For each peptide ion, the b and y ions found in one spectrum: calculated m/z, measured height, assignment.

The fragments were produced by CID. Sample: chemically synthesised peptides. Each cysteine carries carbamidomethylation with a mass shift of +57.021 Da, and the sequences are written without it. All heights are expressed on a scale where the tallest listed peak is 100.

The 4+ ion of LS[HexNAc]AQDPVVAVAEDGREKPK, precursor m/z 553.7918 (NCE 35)
167.773 ... 1 = y4(3+)
186.634 ... 2 = y3(2+)
357.716 ... 4 = y6(2+)
376.872 ... 2 = y10(3+)
400.551 ... 6 = y11(3+)
415.230 ... 2 = y7(2+)
433.574 ... 66 = y12(3+)
466.596 ... 1 = y13(3+)
479.751 ... 8 = y8(2+)
498.947 ... 16 = y14(3+)
515.270 ... 35 = y9(2+)
537.290 ... 1 = y15(3+)
564.804 ... 45 = y10(2+)
600.323 ... 100 = y11(2+)
603.655 ... 10 = y17(3+)
649.857 ... 75 = y12(2+)
699.391 ... 3 = y13(2+)
700.359 ... 3 = y18(3+)
714.426 ... 1 = y6
718.325 ... 5 = b5
747.917 ... 7 = y14(2+)
805.431 ... 7 = y15(2+)
815.378 ... 7 = b6
869.460 ... 5 = y16(2+)
904.979 ... 13 = y17(2+)
914.447 ... 9 = b7

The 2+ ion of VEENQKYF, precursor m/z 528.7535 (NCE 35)
166.086 ... 36 = y1
229.118 ... 53 = b2
329.150 ... 44 = y2
350.177 ... 2 = y5(2+)
358.161 ... 11 = b3
364.682 ... 2 = b6(2+)
414.698 ... 7 = y6(2+)
446.214 ... 64 = b7(2+)
457.245 ... 19 = y3
472.204 ... 11 = b4
479.219 ... 7 = y7(2+)
585.303 ... 10 = y4
600.262 ... 15 = b5
699.346 ... 31 = y5
728.357 ... 44 = b6
828.389 ... 97 = y6
891.421 ... 100 = b7
957.431 ... 7 = y7

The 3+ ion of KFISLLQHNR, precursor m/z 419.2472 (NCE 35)
175.119 ... 4 = y1
213.614 ... 5 = y3(2+)
276.171 ... 2 = b2
277.643 ... 3 = y4(2+)
289.162 ... 9 = y2
334.185 ... 6 = y5(2+)
351.731 ... 1 = b6(2+)
389.255 ... 1 = b3
390.727 ... 6 = y6(2+)
426.221 ... 26 = y3
434.243 ... 15 = y7(2+)
476.287 ... 2 = b4
484.290 ... 3 = b8(2+)
490.785 ... 35 = y8(2+)
541.311 ... 3 = b9(2+)
554.279 ... 27 = y4
564.320 ... 100 = y9(2+)
589.371 ... 14 = b5
667.363 ... 5 = y5
702.455 ... 5 = b6
780.448 ... 1 = y6
867.480 ... 5 = y7

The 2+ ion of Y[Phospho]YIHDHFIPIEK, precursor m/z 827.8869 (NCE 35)
276.155 ... 5 = y2
389.239 ... 2 = y3
407.100 ... 3 = b2
442.255 ... 2 = y7(2+)
455.168 ... 2 = b6(2+)
486.292 ... 61 = y4
499.769 ... 2 = y8(2+)
520.184 ... 1 = b3
528.702 ... 1 = b7(2+)
568.298 ... 9 = y9(2+)
585.244 ... 4 = b8(2+)
599.376 ... 7 = y5
624.840 ... 9 = y10(2+)
633.771 ... 4 = b9(2+)
657.243 ... 8 = b4
690.313 ... 4 = b10(2+)
706.372 ... 4 = y11(2+)
746.445 ... 8 = y6
754.834 ... 14 = b11(2+)
772.270 ... 21 = b5
883.504 ... 15 = y7
909.329 ... 8 = b6
998.531 ... 10 = y8
1056.397 ... 13 = b7
1135.589 ... 9 = y9
1169.482 ... 100 = b8
1248.674 ... 1 = y10
1266.534 ... 1 = b9
1379.618 ... 8 = b10
1508.661 ... 6 = b11

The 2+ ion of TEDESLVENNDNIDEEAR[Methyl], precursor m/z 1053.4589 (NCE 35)
346.124 ... 2 = b3
389.214 ... 4 = y3
475.167 ... 4 = b4
518.257 ... 7 = y4
562.199 ... 2 = b5
633.284 ... 23 = y5
675.283 ... 7 = b6
746.368 ... 9 = y6
772.863 ... 2 = y13(2+)
774.352 ... 14 = b7
816.379 ... 2 = y14(2+)
860.411 ... 15 = y7
880.900 ... 3 = y15(2+)
903.394 ... 9 = b8
938.414 ... 6 = y16(2+)
975.438 ... 14 = y8
1017.437 ... 5 = b9
1089.481 ... 21 = y9
1131.480 ... 4 = b10
1203.524 ... 49 = y10
1246.507 ... 6 = b11
1332.566 ... 100 = y11
1360.550 ... 2 = b12
1431.635 ... 43 = y12
1473.634 ... 9 = b13
1544.719 ... 10 = y13
1588.661 ... 4 = b14
1631.751 ... 7 = y14
1717.703 ... 2 = b15
1846.746 ... 2 = b16
1917.783 ... 2 = b17

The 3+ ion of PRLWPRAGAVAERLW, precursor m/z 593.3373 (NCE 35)
205.097 ... 10 = y1
237.645 ... 7 = y3(2+)
254.161 ... 10 = b2
318.181 ... 3 = y2
367.245 ... 2 = b3
403.743 ... 12 = b6(2+)
439.261 ... 3 = b7(2+)
451.248 ... 2 = y8(2+)
467.772 ... 3 = b8(2+)
474.282 ... 15 = y3
503.291 ... 3 = b9(2+)
553.325 ... 24 = b4
564.817 ... 10 = y10(2+)
603.325 ... 7 = y4
613.344 ... 27 = y11(2+)
650.377 ... 2 = b5
652.865 ... 24 = b12(2+)
674.362 ... 32 = y5
706.383 ... 15 = y12(2+)
730.915 ... 2 = b13(2+)
762.925 ... 100 = y13(2+)
773.430 ... 17 = y6
787.457 ... 7 = b14(2+)
844.468 ... 5 = y7
901.489 ... 10 = y8
972.526 ... 14 = y9

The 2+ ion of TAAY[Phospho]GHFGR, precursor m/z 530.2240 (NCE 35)
173.092 ... 5 = b2
232.140 ... 7 = y2
244.129 ... 3 = b3
287.148 ... 1 = y5(2+)
379.209 ... 15 = y3
408.663 ... 10 = y6(2+)
444.182 ... 100 = y7(2+)
479.700 ... 18 = y8(2+)
487.159 ... 10 = b4
516.268 ... 7 = y4
573.289 ... 23 = y5
681.239 ... 8 = b6
816.319 ... 16 = y6
828.308 ... 7 = b7
885.329 ... 1 = b8
887.356 ... 31 = y7

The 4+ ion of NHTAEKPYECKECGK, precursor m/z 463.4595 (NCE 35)
204.134 ... 1 = y2
252.109 ... 17 = b2
261.116 ... 2 = y6(3+)
311.155 ... 2 = y5(2+)
341.169 ... 1 = b6(2+)
353.157 ... 3 = b3
364.165 ... 5 = y3
389.696 ... 4 = b7(2+)
391.170 ... 100 = y6(2+)
424.194 ... 4 = b4
433.534 ... 5 = y10(3+)
471.227 ... 1 = b8(2+)
493.208 ... 9 = y4
500.227 ... 15 = y12(3+)
533.910 ... 64 = y13(3+)
535.749 ... 15 = b9(2+)
537.223 ... 14 = y8(2+)
549.901 ... 2 = b13(3+)
553.237 ... 19 = b5
568.908 ... 12 = b14(3+)
579.596 ... 10 = y14(3+)
585.750 ... 99 = y9(2+)
615.764 ... 4 = b10(2+)
621.302 ... 3 = y5
649.797 ... 4 = y10(2+)
679.812 ... 2 = b11(2+)
681.331 ... 4 = b6
714.318 ... 5 = y11(2+)
749.837 ... 2 = y12(2+)
781.333 ... 2 = y6
910.376 ... 2 = y7

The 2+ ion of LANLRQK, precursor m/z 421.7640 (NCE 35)
147.113 ... 6 = y1
185.128 ... 25 = b2
272.682 ... 2 = y4(2+)
275.171 ... 3 = y2
299.171 ... 18 = b3
329.703 ... 100 = y5(2+)
348.711 ... 2 = b6(2+)
365.222 ... 92 = y6(2+)
412.255 ... 47 = b4
431.272 ... 23 = y3
544.357 ... 25 = y4
568.357 ... 16 = b5
658.399 ... 83 = y5
696.415 ... 21 = b6
729.437 ... 17 = y6